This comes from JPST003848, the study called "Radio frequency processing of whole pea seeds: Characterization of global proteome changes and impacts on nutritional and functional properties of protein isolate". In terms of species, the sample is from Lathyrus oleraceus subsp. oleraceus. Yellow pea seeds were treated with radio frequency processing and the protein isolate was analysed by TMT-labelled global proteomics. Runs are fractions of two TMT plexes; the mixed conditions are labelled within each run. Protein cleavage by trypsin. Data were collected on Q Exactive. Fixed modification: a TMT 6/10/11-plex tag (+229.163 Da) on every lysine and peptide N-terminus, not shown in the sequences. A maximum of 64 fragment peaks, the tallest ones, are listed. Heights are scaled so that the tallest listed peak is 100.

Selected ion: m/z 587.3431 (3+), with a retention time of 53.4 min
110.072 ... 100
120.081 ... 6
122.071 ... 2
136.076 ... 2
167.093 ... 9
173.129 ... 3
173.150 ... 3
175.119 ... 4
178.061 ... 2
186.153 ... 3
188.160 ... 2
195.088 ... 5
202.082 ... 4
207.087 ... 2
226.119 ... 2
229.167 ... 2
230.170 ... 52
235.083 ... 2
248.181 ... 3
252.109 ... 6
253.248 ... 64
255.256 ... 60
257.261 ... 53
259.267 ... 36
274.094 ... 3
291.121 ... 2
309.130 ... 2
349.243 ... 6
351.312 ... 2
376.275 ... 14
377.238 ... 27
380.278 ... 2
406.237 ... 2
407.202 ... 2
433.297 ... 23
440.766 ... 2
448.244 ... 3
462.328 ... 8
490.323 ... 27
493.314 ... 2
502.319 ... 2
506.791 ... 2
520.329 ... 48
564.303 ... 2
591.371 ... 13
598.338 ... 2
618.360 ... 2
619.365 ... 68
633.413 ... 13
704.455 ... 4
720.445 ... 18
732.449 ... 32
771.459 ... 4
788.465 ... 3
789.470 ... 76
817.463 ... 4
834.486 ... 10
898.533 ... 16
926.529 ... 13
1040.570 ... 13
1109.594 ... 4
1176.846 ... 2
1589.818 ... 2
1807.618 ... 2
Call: FLELGHNSLSGK, 99%
Chemical formula: C74[13C]8H132N18[15N]2O22
Calculated mass: 1759.0034 Da
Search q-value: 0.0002
From protein: Leucine-rich repeat-containing N-terminal plant-type domain-containing protein (KIW84_056461, A0A9D5AJQ2)
Species: Pisum sativum
Observed mass: 1759.007 Da
Peak identities: {"376.275": "y1", "433.297": "y2", "520.329": "y3", "633.413": "y4", "720.445": "y5", "834.486": "y6", "377.238": "b1", "490.323": "b2", "619.365": "b3", "732.449": "b4", "789.470": "b5", "926.529": "b6", "1040.570": "b7", "564.303": "b8++", "502.319": "y3-H2O", "817.463": "y6-NH3", "771.459": "b5-H2O", "1109.594": "b8-H2O", "349.243": "a1", "462.328": "a2", "591.371": "a3", "704.455": "a4", "898.533": "a6", "167.093": "GH-CO internal", "195.088": "GH internal", "202.082": "NS internal", "252.109": "HN internal", "309.130": "GHN internal", "110.072": "H immonium", "120.081": "F immonium", "230.170": "intact tag"}